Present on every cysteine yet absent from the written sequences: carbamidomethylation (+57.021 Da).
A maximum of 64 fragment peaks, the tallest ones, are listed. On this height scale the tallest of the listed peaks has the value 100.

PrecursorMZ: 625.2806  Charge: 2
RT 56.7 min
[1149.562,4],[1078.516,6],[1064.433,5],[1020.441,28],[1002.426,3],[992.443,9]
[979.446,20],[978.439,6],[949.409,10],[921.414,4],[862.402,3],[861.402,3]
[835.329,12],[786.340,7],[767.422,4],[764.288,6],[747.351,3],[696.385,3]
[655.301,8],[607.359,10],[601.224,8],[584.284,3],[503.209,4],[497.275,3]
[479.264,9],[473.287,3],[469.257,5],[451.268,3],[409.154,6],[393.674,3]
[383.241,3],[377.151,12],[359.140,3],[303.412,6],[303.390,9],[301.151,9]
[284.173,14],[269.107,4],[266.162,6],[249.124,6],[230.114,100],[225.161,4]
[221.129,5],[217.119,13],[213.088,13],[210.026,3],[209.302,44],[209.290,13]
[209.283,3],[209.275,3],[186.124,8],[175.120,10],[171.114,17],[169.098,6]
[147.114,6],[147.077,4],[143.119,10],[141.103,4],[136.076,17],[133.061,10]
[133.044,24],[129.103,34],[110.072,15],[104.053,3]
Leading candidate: GKGGSMHMYAPN
How sure: 99%
Molecular formula: C52H80N16O16S2
Monoisotopic mass: 1248.5380 Da
Intensity explained: 41%
Neutral mass: 1248.547 Da
Fragment annotation: 230.114 = y2+ | 1020.441 = b10+ | 136.076 = imm. Y | 110.072 = imm. H | 213.088 = y2-NH3+ | 133.061 = y1+ | 949.409 = b9+ | 992.443 = a10+ | 301.151 = y3+ | 186.124 = b2+ | 655.301 = b7+ | 786.340 = b8+ | 169.098 = b2-NH3+ | 1064.433 = y10+ | 503.209 = internal HMYA | 921.414 = a9+ | 1002.426 = b10-H2O+ | 393.674 = b8++ | 104.053 = imm. M

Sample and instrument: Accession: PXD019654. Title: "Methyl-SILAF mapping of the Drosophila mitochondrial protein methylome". Biological source: Drosophila melanogaster. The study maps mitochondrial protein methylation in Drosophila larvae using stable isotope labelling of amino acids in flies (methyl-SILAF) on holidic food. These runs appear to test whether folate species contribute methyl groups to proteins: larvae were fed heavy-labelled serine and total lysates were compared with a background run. The peptides result from digestion with trypsin. Precursor fragmentation: HCD.